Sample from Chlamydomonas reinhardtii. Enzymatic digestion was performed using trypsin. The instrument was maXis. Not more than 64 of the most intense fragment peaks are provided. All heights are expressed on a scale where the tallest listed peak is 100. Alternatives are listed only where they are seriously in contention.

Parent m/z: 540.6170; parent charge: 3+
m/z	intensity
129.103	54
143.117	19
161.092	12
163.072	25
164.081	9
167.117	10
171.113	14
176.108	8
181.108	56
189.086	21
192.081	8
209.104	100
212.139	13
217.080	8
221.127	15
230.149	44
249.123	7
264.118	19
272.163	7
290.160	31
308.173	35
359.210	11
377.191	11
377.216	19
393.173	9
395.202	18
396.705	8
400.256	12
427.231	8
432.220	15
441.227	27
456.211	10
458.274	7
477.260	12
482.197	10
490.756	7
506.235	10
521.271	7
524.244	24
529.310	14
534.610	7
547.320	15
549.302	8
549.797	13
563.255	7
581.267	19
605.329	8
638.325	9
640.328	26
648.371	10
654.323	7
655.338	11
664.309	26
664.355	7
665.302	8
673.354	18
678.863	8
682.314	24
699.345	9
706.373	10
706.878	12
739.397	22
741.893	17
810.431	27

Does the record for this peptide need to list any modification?
No, there is none to report.

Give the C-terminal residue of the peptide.
G, that is, glycine.

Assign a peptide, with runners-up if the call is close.
#1 HAVSEGTKAVTKFTSG | very strong

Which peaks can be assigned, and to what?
{"internal-AV-CO": 143.117, "internal-TS-CO": 161.092, "y_2": 163.072, "internal-AV": 171.113, "a_2": 181.108, "internal-TS": 189.086, "b_2": 209.104, "internal-TK-H2O": 212.139, "internal-SE": 217.080, "internal-FT-CO": 221.127, "internal-TK": 230.149, "internal-FT": 249.123, "y_3": 264.118, "b_3-H2O": 290.160, "b_3": 308.173, "internal-TKF-H2O": 359.210, "b_4-H2O": 377.191, "internal-TKF": 377.216, "y_4-H2O": 393.173, "b_4": 395.202, "b_8-H2O^2": 396.705, "internal-TKAV": 400.256, "b_9-H2O^2": 432.220, "b_9^2": 441.227, "b_10^2": 490.756, "b_5-H2O": 506.235, "y_5-H2O": 521.271, "b_5": 524.244, "precursor-H2O^3": 534.610, "b_6-H2O": 563.255, "b_6": 581.267, "b_12^2": 605.329, "y_6": 640.328, "a_7": 654.323, "b_7-H2O": 664.309, "b_13^2": 678.863, "b_7": 682.314, "y_14^2": 706.373, "y_14^2 isotope": 706.878, "y_7": 739.397, "y_15^2": 741.893, "y_8": 810.431}

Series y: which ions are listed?
y2, y3, y6, y7, y8, y14 and y15.